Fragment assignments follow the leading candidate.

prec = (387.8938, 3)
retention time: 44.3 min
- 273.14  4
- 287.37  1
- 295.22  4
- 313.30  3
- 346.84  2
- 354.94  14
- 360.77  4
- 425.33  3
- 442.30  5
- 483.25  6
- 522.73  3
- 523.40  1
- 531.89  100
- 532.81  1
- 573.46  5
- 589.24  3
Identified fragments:
* 313.30 = y2
* 589.24 = y4
* 483.25 = y7++
* 531.89 = y8++
* 354.94 = y8+++
* 573.46 = b5
* 360.77 = b6++
Candidates:
1. VPR(+10.01)PIFEQR(+10.01), probability 0.99
Mods: a heavy SILAC label on R3 and a heavy SILAC label on R9
Precursor mass error: +2.3 ppm
Share of listed intensity explained: 85%
Bonds covered: 5 of 8
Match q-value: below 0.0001
Stretches of unproven order: R3-I5, Q8-R9

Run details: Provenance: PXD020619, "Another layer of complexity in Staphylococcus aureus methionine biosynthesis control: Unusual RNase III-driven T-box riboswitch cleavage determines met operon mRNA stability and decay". The sample was taken from Staphylococcus aureus subsp. aureus str. Newman. Protein cleavage by trypsin. Fragmentation was carried out by CID. The fragment scans are low resolution (about ±0.5 m/z).